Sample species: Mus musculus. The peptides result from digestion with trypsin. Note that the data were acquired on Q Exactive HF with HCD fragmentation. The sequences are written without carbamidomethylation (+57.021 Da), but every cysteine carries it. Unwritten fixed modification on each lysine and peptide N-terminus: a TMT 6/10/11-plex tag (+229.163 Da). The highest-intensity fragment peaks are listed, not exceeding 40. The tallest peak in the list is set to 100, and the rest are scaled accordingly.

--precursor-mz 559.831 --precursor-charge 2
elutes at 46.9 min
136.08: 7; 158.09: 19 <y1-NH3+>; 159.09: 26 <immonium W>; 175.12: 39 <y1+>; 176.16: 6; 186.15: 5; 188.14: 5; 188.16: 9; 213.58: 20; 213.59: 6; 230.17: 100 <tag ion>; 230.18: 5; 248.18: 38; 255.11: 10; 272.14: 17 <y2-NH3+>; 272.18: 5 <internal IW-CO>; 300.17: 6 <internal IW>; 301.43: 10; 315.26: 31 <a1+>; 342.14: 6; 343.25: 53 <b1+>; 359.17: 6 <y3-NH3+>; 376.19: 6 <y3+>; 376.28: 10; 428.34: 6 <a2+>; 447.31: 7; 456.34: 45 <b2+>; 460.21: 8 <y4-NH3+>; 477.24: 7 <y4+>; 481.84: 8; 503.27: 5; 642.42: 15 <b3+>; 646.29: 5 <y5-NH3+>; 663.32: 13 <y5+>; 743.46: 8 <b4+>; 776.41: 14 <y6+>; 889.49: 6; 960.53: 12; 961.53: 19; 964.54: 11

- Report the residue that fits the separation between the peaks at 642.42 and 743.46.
  They sit 101.04 apart, and that matches threonine (T) (residue mass 101.05).

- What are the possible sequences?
  1. LIWTSNR	confident

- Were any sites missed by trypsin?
  Count: 0.

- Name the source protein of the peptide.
  WD repeat-containing protein 7 (Wdr7, Q920I9), residues 1467 to 1473.